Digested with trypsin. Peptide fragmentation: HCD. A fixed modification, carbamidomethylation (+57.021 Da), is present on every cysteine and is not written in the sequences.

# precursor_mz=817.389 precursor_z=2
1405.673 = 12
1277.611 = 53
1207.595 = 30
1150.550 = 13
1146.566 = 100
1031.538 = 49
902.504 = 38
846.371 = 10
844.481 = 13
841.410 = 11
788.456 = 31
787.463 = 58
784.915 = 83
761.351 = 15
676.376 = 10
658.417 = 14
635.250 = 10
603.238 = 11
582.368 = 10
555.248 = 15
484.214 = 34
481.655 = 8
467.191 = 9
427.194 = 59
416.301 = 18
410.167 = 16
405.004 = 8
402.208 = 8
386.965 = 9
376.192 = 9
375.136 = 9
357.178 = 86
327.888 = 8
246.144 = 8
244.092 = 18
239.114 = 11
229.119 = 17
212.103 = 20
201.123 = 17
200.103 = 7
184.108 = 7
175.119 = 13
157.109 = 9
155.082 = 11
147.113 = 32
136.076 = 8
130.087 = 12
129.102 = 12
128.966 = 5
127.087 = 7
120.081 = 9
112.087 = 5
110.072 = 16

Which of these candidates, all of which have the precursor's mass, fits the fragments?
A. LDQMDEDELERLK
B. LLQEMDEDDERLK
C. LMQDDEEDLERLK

Best fit: A
The counts of b and y ions that match are 12 for A, 2 for B and 7 for C.

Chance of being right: 0.99
Annotated peaks:
- 112.087: Imm-R-17
- 129.102: y1-18
- 130.087: y1-17
- 147.113: y1
- 201.123: a2
- 229.119: b2
- 244.092: int(DQ)
- 357.178: b3
- 375.136: int(DQM)
- 416.301: y3
- 603.238: b5
- 658.417: y5
- 787.463: y6
- 902.504: y7
- 1031.538: y8
- 1146.566: y9
- 1277.611: y10
- 1405.673: y11